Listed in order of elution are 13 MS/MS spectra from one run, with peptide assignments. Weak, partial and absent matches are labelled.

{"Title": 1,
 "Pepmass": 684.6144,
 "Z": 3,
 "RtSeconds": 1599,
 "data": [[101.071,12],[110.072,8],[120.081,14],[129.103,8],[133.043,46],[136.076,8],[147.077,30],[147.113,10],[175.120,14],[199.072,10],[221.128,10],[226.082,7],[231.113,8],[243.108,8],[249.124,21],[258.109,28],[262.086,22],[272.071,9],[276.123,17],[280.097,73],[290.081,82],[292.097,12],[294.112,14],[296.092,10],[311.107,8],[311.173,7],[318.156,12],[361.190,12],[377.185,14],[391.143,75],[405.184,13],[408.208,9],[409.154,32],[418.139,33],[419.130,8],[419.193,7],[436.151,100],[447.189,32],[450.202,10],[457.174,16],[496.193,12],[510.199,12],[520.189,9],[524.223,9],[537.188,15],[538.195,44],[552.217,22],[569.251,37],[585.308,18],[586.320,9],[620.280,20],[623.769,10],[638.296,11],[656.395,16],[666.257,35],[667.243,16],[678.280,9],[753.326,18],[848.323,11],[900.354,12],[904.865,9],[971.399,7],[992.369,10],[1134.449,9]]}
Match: QNIDGDHNDAAM[Oxidation]DTESSSK at M+1
Estimated probability: 90%
Bonds covered: 8 of 18; Residues the ladder does not order: Q1-N2, D4-A10, T14-E15
Fragment ions:
ion	m/z
y7	753.33
y8	900.35
b9-H2O 2+	496.19
a1	101.07
y16 2+	848.32
y6	638.30
b9-NH3	992.37
y1	147.11
prec-H2O 3+	678.28
y4	408.21
y17 2+	904.87
b11-NH3	1134.45
b2	243.11
y1-H2O	129.10
immonium H	110.07
y9	971.40
b2-NH3	226.08

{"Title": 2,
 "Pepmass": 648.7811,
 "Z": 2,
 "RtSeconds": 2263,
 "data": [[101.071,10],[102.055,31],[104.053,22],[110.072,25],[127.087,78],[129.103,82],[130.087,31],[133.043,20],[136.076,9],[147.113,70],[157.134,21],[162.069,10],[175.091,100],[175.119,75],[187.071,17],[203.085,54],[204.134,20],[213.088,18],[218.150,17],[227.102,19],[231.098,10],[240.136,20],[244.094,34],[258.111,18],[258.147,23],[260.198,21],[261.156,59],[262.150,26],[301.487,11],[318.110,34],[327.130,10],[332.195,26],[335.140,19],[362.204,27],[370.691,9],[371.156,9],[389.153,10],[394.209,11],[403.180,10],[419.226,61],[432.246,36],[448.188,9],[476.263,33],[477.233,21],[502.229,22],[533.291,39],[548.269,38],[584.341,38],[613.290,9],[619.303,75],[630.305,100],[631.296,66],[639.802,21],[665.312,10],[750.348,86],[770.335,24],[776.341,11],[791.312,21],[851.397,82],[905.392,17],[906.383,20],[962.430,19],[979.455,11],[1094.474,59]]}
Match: AMDQTMAAN[Deamidated]SQK
Estimated probability: 95%
Precursor mass error: -0.7 ppm; Bonds covered: 9 of 11; Residues the ladder does not order: A1-M2, S10-Q11
Fragment ions:
ion	m/z
a2	175.09
y7	750.35
y1-H2O	129.10
y8	851.40
y6	619.30
y1	147.11
y10	1094.47
b2	203.09
y5	548.27
b3	318.11
y1-NH3	130.09
y3	362.20
y2-NH3	258.15
immonium M	104.05
y4	477.23
y9-NH3	962.43
internal AAN[Deamidated]	258.11
y9	979.46
immonium Q	101.07
internal MAAN[Deamidated]	389.15

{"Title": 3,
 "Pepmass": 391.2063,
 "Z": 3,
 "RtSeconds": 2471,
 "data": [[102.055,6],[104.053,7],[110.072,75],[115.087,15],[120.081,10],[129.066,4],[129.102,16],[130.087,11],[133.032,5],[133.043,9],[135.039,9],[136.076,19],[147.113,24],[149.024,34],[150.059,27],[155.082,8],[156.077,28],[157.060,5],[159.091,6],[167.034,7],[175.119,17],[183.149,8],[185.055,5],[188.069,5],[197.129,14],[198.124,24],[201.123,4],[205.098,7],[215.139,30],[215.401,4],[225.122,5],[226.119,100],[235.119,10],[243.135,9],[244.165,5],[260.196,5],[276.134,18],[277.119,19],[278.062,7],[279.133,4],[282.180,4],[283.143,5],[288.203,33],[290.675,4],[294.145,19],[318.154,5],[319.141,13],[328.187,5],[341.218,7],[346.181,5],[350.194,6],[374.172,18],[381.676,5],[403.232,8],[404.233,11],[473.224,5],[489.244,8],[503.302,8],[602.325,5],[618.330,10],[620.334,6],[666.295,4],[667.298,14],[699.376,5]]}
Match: HPTHPLAVYH
Estimated probability: 80%
Alternative assignments: another sequence or form - 20%
Fragment ions:
ion	m/z
immonium H	110.07
y1	156.08
immonium Y	136.08
y2	319.14
b2	235.12
y4	489.24
y6 2+	350.19
y6	699.38
y5	602.33
b4	473.22
b3-H2O	318.15
internal PLA	282.18

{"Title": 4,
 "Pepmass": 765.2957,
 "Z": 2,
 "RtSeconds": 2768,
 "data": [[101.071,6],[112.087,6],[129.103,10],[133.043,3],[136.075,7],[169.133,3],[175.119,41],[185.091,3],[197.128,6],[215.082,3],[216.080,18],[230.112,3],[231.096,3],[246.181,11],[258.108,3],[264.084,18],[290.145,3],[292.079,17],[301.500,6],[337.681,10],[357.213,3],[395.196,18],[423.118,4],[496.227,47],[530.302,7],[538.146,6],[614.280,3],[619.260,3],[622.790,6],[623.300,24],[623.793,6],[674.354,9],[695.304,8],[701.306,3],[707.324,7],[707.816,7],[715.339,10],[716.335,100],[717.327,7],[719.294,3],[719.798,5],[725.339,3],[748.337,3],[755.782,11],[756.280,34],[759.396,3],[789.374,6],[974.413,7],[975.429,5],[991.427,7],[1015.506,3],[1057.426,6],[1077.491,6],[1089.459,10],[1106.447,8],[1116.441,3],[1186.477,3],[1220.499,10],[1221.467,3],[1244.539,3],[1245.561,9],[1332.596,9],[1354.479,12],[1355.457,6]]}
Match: C[Carbamidomethyl]MMDSDDEVRDR at M+1
Estimated probability: 99%
Bonds covered: 7 of 11; Residues the ladder does not order: C1-M2, S5-D6, E8-R10
Fragment ions:
ion	m/z
y8 2+	496.23
y1	175.12
prec-NH3 2+	756.28
y6 2+	395.20
a2	264.08
b2	292.08
b11	1354.48
prec-H2O 2+	755.78
y9-NH3	1089.46
y10-NH3	1220.50
y5	674.35
y8-NH3	974.41
b4	538.15
y6	789.37
immonium R-NH3	112.09
b3	423.12
y10 2+	619.26
a1	133.04
y2	290.15

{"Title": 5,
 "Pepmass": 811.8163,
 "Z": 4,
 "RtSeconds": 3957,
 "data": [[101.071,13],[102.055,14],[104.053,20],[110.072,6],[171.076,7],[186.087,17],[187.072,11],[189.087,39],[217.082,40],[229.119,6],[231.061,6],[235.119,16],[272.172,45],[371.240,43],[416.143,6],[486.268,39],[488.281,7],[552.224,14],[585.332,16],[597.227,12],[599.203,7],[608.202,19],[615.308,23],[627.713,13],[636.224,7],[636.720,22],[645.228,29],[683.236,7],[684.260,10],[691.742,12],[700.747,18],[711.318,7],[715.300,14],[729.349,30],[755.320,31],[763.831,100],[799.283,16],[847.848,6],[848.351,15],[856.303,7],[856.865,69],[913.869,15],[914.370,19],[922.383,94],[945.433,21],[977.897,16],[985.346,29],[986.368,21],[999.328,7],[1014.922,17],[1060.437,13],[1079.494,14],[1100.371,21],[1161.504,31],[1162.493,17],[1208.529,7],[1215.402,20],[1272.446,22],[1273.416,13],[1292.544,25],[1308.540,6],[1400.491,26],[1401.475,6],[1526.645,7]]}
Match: SENEHSDGEDDGQMGEPHMTDSENEDVPR at M+1
Estimated probability: 99%
Bonds covered: 22 of 28; Residues the ladder does not order: S1-E2, N3-H5, G15-E16, S22-E23, P28-R29
Fragment ions:
ion	m/z
y13 2+	763.83
y16 2+	922.38
y15 2+	856.87
y2	272.17
y3	371.24
b2	217.08
y4	486.27
a2	189.09
y13-NH3 2+	755.32
y10	1161.50
y6	729.35
b9	985.35
b13	1400.49
y11	1292.54
y5	615.31
b12 2+	636.72
b12	1272.45
b10	1100.37
y8	945.43
immonium M	104.05
b11	1215.40
b11 2+	608.20
y16-NH3 2+ iso1	914.37
b13 2+	700.75
internal GQ	186.09
y18 2+	1014.92
b7	799.28
y17-NH3 2+	977.90
internal PH	235.12
y16-NH3 2+	913.87
y15-NH3 2+	848.35
immonium E	102.06
y12 2+	715.30
b12-H2O 2+	627.71
y9	1060.44
immonium Q	101.07
b13-H2O 2+	691.74
b5	597.23
internal GE	187.07
b6	684.26
y13	1526.65
b8	856.30
b11-H2O 2+	599.20
internal DD	231.06
internal DDGQ	416.14
y15-H2O 2+	847.85
immonium H	110.07

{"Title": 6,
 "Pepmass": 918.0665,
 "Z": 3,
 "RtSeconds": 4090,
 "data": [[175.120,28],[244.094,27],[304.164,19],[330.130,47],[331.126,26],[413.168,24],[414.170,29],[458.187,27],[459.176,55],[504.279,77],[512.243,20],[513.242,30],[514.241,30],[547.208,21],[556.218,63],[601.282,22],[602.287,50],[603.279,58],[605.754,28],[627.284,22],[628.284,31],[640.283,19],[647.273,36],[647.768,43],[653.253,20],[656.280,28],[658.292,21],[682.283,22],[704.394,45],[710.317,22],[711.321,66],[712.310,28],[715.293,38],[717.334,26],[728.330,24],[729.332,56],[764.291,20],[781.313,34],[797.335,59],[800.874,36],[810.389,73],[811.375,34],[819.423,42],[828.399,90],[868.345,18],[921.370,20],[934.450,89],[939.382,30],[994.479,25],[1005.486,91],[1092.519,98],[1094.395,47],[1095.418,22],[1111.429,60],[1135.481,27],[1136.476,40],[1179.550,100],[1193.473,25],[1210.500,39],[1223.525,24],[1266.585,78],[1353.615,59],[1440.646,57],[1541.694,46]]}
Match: QHEEEQSAGDVTSSSSSADDTVSLER at M+1
Estimated probability: 99%
Bonds covered: 18 of 25; Residues the ladder does not order: Q1-E5, G9-D10, T21-V22, S23-L24
Fragment ions:
ion	m/z
y11	1179.55
y10	1092.52
y9	1005.49
y8	934.45
y12	1266.59
y4	504.28
b10 2+	556.22
b10	1111.43
y13	1353.62
y14	1440.65
b10-NH3	1094.40
y15	1541.69
y6	704.39
b12-NH3 2+	647.77
y7	819.42
b11	1210.50
b12-H2O 2+	647.27
b6	781.31
b8	939.38
y14-NH3 2+	712.31
y1	175.12
b11 2+	605.75
b12 2+	656.28
internal AGD	244.09
internal SAGD	331.13
b11-NH3	1193.47
b10-H2O 2+	547.21
b6-NH3	764.29
b5	653.25
b8-H2O	921.37
y2	304.16
b7	868.35

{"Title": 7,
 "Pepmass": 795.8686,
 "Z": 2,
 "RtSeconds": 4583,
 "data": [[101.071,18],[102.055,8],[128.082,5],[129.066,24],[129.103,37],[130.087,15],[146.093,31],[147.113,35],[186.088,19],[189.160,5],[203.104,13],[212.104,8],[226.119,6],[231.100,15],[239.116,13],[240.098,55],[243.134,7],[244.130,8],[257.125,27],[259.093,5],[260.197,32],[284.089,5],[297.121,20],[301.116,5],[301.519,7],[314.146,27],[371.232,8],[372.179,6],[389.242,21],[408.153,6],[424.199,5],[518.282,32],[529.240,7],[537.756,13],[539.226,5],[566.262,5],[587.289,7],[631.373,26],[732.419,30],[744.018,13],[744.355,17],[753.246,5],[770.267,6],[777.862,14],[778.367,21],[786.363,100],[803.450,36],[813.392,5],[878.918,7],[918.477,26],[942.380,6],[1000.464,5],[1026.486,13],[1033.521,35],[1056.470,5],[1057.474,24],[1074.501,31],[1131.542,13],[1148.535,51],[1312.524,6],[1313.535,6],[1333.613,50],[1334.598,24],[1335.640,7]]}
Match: QQGQDDDATLEELK at M+1
Estimated probability: 99%
Bonds covered: 11 of 13; Residues the ladder does not order: none
Fragment ions:
ion	m/z
prec-H2O 2+	786.36
b2-NH3	240.10
y10	1148.54
y12	1333.61
y1-H2O	129.10
y7	803.45
y1	147.11
y2	260.20
y4	518.28
y6	732.42
b3	314.15
b2	257.13
y8	918.48
y5	631.37
y3	389.24
b3-NH3	297.12
internal QG	186.09
a1	101.07
y1-NH3	130.09
internal EE-CO	231.10
b2-H2O	239.12
y3-H2O	371.23
immonium E	102.06
internal LE	243.13
b7-NH3	770.27
internal LEE	372.18
b12-H2O iso1	1313.54
b12-H2O	1312.52
internal GQD	301.12
b4-H2O	424.20
y10-NH3 2+	566.26
b5-H2O	539.23
internal EE	259.09

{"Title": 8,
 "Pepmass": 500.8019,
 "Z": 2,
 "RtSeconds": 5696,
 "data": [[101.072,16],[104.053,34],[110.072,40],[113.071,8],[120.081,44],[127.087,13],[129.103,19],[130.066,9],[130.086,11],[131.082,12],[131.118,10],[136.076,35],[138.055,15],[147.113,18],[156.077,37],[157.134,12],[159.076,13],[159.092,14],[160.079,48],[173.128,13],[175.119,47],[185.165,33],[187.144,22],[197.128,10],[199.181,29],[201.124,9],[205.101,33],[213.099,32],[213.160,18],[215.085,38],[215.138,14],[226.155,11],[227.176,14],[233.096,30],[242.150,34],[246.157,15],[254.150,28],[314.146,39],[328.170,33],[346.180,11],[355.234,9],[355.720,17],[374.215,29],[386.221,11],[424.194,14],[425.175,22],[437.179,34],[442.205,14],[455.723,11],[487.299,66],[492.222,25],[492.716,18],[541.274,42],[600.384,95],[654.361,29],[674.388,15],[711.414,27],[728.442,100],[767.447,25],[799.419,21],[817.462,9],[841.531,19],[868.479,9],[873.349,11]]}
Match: GTIQLLQAR at M+1
Estimated probability: 99%
Bonds covered: 7 of 8; Residues the ladder does not order: G1-T2
Fragment ions:
ion	m/z
y6	728.44
y5	600.38
y4	487.30
y1	175.12
y3	374.22
b3-H2O	254.15
y6-NH3	711.41
y7	841.53
immonium Q	101.07
y2	246.16
b2	159.08
a2	131.08
internal IQL	355.23

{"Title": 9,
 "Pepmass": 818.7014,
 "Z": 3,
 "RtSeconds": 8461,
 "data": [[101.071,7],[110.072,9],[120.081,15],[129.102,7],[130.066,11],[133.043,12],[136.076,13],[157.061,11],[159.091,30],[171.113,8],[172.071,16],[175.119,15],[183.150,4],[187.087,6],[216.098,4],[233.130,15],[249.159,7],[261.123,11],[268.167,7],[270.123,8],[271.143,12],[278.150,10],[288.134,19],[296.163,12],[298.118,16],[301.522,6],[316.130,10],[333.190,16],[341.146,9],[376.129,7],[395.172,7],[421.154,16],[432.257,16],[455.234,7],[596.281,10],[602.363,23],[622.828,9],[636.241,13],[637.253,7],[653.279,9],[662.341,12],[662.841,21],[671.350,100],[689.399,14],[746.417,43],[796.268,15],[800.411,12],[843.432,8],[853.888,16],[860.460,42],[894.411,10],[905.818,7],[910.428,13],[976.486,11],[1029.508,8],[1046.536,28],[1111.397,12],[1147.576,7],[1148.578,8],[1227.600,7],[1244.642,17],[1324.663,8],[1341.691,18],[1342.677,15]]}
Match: EWPYC[Carbamidomethyl]SQC[Carbamidomethyl]PPTWNGSGIVSAR at M+2
Estimated probability: 99%
Bonds covered: 11 of 20; Residues the ladder does not order: E1-W2, P3-C8, P10-T11, G16-I17, S19-A20
Fragment ions:
ion	m/z
y13 2+	671.35
y8	746.42
y9	860.46
immonium W	159.09
y10	1046.54
y6	602.36
y13-NH3 2+	662.84
a2	288.13
y13	1341.69
y12	1244.64
y3	333.19
b2-H2O	298.12
internal NG	172.07
internal PYC[Carbamidomethyl]	421.15
y4	432.26
y1	175.12
internal PY-CO	233.13
y7	689.40
immonium Y	136.08
internal PYC[Carbamidomethyl]SQ	636.24
y13-H2O 2+	662.34
immonium C(cam)	133.04
b8	1111.40
internal PPT	296.16
internal PY	261.12
b2	316.13
internal PPT-H2O	278.15
internal PPTWN	596.28
y12 2+	622.83
internal GI	171.11
y9-NH3	843.43
y10-NH3	1029.51
y13-NH3	1324.66
b3-H2O	395.17
immonium Q	101.07
internal C[Carbamidomethyl]SQ	376.13
internal SQ	216.10

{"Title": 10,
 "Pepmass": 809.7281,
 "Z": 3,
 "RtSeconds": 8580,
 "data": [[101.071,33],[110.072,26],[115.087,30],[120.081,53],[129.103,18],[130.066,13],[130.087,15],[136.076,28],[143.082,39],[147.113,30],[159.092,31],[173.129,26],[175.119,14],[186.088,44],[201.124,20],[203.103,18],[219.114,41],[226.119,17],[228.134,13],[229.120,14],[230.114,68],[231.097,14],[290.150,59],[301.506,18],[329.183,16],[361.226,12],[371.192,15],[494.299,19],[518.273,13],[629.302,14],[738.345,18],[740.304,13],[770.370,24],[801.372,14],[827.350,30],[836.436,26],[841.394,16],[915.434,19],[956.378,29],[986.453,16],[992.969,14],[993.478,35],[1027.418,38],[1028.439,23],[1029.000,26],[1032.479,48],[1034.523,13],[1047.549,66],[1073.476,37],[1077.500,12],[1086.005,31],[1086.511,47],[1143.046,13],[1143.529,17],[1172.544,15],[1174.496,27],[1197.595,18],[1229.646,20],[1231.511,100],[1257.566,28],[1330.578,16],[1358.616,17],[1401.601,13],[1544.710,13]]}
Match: AAIDAGVFHSVWVSTDHDEIEK at M+1
Estimated probability: 99%
Bonds covered: 13 of 21; Residues the ladder does not order: G6-F8, S10-V11, T15-D16, H17-D18, E19-E21
Fragment ions:
ion	m/z
immonium F	120.08
y19 2+ iso1	1086.51
b2	143.08
y9	1073.48
y17 2+ iso1	993.48
immonium W	159.09
y19 2+	1086.01
a2	115.09
y1	147.11
immonium H	110.07
y6	770.37
y1-H2O	129.10
y11	1358.62
y8	986.45
y14 2+	841.39
y10	1172.54
b4	371.19
y1-NH3	130.09
y17 2+	992.97
y13	1544.71
y2-NH3 2+	130.07
y4	518.27
internal AGV	228.13
y19-NH3 2+	1077.50

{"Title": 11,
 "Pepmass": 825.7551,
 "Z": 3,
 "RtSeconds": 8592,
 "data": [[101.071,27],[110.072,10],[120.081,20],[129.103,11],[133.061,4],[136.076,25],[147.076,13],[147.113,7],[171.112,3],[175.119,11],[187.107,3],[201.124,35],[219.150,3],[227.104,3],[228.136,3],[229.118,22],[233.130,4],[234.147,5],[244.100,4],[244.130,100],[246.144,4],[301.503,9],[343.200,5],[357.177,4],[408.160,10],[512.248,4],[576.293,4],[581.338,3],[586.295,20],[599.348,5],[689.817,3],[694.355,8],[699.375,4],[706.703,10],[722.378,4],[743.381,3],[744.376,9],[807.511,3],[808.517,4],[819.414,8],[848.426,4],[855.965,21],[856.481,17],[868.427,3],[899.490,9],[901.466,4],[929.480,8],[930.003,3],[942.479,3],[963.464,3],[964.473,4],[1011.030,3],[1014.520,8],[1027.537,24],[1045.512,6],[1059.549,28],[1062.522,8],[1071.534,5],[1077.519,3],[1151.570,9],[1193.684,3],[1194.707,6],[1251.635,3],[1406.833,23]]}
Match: DLQPYM[Oxidation]PILHVHDSLIPAQDR at M+1
Estimated probability: 99%
Bonds covered: 12 of 20; Residues the ladder does not order: D1-L2, P7-L9, H10-V11, S14-L15, P17-D20
Fragment ions:
ion	m/z
a2	201.12
y18 2+	1059.55
immonium Q	101.07
immonium Y	136.08
y18-CH4SO 2+	1027.54
b2	229.12
y15 2+	855.97
y5	586.30
y1	175.12
immonium H	110.07
internal PYM[Oxidation]	408.16
y8	899.49
y10	1151.57
prec-H2O 3+	819.41
y9	1014.52
y16 2+	929.48
y12 2+	694.36
y6	699.38
y10 2+	576.29
b3	357.18
y17 2+	1011.03

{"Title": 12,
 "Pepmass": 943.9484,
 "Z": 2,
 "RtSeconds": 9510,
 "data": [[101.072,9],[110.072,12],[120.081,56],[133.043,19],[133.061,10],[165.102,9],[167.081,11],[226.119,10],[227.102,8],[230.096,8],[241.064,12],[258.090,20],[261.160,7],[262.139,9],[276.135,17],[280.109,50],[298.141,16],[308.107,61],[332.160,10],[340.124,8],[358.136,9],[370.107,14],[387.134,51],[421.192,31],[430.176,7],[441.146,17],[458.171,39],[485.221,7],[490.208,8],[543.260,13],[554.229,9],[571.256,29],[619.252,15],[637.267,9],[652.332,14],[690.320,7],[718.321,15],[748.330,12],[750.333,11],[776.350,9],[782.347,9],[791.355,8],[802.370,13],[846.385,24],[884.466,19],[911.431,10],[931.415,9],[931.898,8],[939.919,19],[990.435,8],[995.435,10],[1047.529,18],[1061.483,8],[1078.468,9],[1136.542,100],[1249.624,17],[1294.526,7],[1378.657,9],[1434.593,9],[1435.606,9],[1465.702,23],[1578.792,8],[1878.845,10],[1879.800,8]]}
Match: C[Carbamidomethyl]FISELPQMQGSFVDK at M+1
Estimated probability: 99%
Bonds covered: 8 of 15; Residues the ladder does not order: C1-F2, P7-Q8, M9-Q10, G11-V14, D15-K16
Fragment ions:
ion	m/z
y10	1136.54
b2	308.11
immonium F	120.08
a2	280.11
b3	421.19
y13	1465.70
a1	133.04
y11	1249.62
b5-H2O	619.25
y6	652.33
y8	911.43
internal PQ	226.12
b5	637.27
immonium Q	101.07
y12	1378.66
y2	262.14
y14	1578.79
b4-H2O	490.21
internal PQMQ	485.22
internal FI	261.16

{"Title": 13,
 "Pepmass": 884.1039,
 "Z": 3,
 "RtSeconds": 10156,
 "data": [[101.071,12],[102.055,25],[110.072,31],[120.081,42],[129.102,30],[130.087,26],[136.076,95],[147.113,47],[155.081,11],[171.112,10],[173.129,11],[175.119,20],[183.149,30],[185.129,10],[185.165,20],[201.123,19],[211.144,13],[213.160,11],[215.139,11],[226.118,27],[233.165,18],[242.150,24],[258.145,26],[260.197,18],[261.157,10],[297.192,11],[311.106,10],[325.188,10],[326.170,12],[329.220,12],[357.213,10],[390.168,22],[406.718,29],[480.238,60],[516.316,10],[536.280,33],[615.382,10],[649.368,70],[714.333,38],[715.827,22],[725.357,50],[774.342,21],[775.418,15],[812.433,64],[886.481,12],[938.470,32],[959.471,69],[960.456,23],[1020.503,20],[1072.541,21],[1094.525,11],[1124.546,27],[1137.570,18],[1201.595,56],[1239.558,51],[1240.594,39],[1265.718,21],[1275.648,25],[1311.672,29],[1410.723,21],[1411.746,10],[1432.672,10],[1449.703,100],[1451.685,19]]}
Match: HGLEVIYM[Oxidation]IEPIDE[Carbamidomethyl]YC[Carbamidomethyl]VQQLK
Estimated probability: 75%
Alternative assignments: another sequence or form - 25%
Fragment ions:
ion	m/z
y11	1449.70
immonium Y	136.08
b6	649.37
b8	959.47
b7	812.43
b8 2+	480.24
b10	1201.60
y9	1239.56
y11 2+	725.36
y1	147.11
b5	536.28
y7	938.47
immonium H	110.07
internal PI-CO	183.15
y1-H2O	129.10
b7 2+	406.72
y8	1124.55
y1-NH3	130.09
immonium E	102.06
internal QL	242.15
internal M[Oxidation]IE	390.17
b9	1072.54
internal VI-CO	185.17
y2	260.20
y6	775.42
internal PI	211.14
internal PID	326.17
immonium Q	101.07
internal VI	213.16
internal GL	171.11
internal YM[Oxidation]	311.11
b6 2+	325.19
b12	1411.75
y5	615.38
y11-NH3	1432.67
y4	516.32

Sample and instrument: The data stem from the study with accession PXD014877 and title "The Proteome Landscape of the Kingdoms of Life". Sample conditions: organism: Gallus gallus; fraction: high-pH fraction 7. Proteolytic enzyme: trypsin. Fragment spectra were generated by HCD and measured on Q Exactive.